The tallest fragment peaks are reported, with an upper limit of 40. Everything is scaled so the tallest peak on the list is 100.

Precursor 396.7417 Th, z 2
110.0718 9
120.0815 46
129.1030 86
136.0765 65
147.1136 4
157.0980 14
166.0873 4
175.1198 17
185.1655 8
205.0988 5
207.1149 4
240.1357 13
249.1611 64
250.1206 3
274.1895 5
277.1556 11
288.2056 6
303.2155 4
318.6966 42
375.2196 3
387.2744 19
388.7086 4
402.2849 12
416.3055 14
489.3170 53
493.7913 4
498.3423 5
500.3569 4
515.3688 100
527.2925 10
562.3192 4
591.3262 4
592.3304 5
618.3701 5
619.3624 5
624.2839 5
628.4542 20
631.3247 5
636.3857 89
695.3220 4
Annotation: 175.1198 y(1)+, 274.1895 y(2)+, 402.2849 y(3)+, 489.3170 y(4)+, 636.3857 y(5)+, 318.6966 y(5)++, 157.0980 b(2)+, 618.3701 b(6)+, 619.3624 y(5)-NH3+, 129.1030 a(2)+, 120.0815 immonium F
Matches:
  GVFSKVR [99%]
Modifications: none
Molecular formula: C36H61N11O9
Monoisotopic mass: 791.4654 Da
Mass error: +4.4 ppm
Intensity explained: 48%
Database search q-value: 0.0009
Protein: PspA/IM30 family (DEACI_2451, A0A8S0WGD1)
Residues: 16-22
Taxon: Acididesulfobacillus acetoxydans
Termini: one end was not made by the enzyme
Order not fixed by the main ion series: G1-V2

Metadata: Species sampled: Acididesulfobacillus acetoxydans. Cells sonicated, proteins reduced, alkylated, captured by protein aggregation capture, trypsin digested, C8 cleanup; nanoLC EASY-nLC1000 C18 50 min gradient, Orbitrap Exploris 480 DDA, MaxQuant LFQ. The proteins underwent trypsin digestion. Instrument: Orbitrap Exploris 480; fragmentation: HCD.